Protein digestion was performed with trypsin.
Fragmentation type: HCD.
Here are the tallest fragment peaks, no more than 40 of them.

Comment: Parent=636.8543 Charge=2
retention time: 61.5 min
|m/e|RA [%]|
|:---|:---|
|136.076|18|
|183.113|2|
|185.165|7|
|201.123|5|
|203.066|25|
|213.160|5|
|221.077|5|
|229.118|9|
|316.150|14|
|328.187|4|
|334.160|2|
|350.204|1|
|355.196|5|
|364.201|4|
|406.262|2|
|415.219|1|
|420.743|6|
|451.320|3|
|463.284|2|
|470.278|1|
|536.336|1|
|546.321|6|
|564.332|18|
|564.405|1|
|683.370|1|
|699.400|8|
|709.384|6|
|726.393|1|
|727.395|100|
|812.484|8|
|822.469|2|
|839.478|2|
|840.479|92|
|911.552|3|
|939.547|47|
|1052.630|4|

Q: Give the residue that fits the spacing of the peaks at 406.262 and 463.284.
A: Peak-to-peak difference 57.022; matches glycine (G), residue mass 57.021.

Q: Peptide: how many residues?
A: Peptide length = 9 residues.

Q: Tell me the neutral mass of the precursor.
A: Neutral mass = 2 × (m/z − 1.00728) = 1271.694 Da.

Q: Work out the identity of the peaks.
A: 221.077 y2 +DS, 334.160 y3 +L, 406.262 b1 +[+304.2071]-T, 463.284 b2 +G, 564.332 b3 +T, 727.395 b4 +Y, 840.479 b5 +I, 939.547 b6 +V, 1052.630 b7 +L, 203.066 y2-18, 316.150 y3-18, 415.219 y4-18, 822.469 b5-18, 536.336 a3, 699.400 a4, 812.484 a5, 911.552 a6, 185.165 internal IV-28, 201.123 internal LD-28, 213.160 internal IV, 229.118 internal LD, 328.187 internal VLD, 136.076 imm. Y

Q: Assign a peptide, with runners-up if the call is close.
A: [+304.2071]-TGTYIVLDS
Assignment confidence: 0.99

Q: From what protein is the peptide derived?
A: Receptor-type tyrosine-protein phosphatase zeta (Ptprz1, B9EKR1), residues 1937 to 1945 (shared; other genes: 1).

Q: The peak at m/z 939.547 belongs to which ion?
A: For m/z 939.547, the assignment is b6: the first 6 residues (TGTYIV), charge 1+.

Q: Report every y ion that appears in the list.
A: y2 and y3.